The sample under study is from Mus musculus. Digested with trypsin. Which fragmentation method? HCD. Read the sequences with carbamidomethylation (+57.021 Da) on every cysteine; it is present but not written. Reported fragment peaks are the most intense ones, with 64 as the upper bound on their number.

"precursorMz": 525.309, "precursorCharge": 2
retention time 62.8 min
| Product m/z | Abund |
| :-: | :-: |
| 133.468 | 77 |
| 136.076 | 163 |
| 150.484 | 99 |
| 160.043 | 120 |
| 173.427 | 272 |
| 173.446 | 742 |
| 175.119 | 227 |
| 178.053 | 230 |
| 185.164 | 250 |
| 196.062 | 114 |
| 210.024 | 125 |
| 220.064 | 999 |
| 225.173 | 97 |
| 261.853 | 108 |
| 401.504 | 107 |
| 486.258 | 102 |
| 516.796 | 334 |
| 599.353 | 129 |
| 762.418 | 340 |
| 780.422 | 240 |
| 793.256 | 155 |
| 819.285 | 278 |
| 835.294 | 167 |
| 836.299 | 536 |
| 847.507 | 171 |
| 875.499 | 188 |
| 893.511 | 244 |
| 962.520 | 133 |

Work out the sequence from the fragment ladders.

Precursor (2+) at m/z 525.309: neutral mass 1048.603 Da.

The y series is read from the C-terminus and starts from water plus a proton (19.018):
y1 175.119: +156.101 = R
y? 780.422: +605.303 = an open gap
y? 893.511: +113.089 = L/I
MH+ minus the last y ion: 156.10 = R

From the N-terminus, the b series, with one proton (1.007) as its origin:
b? 599.353: +598.346 = an open gap
b? 762.418: +163.065 = Y
b? 875.499: +113.081 = L/I
Taking water and the last b ion from MH+ leaves 156.10 = R

Across the two ladders, b 599.353 to the complement of y 780.422: 329.16 = an open gap

Sequence with mass gaps: RL[329.16 Da]YLR. Mass does not tell L from I, so L stands for either.

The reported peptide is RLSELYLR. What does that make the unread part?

329.16: SEL, 329.159 by calculation
Peptide mass: 1048.603 Da (calculated).

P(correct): 99%
Marked peaks: 136.076 = immonium Y | 175.119 = y1 | 516.796 = parent-NH3 2+ | 599.353 = b5 | 762.418 = b6 | 780.422 = y6 | 847.507 = a7 | 875.499 = b7 | 893.511 = y7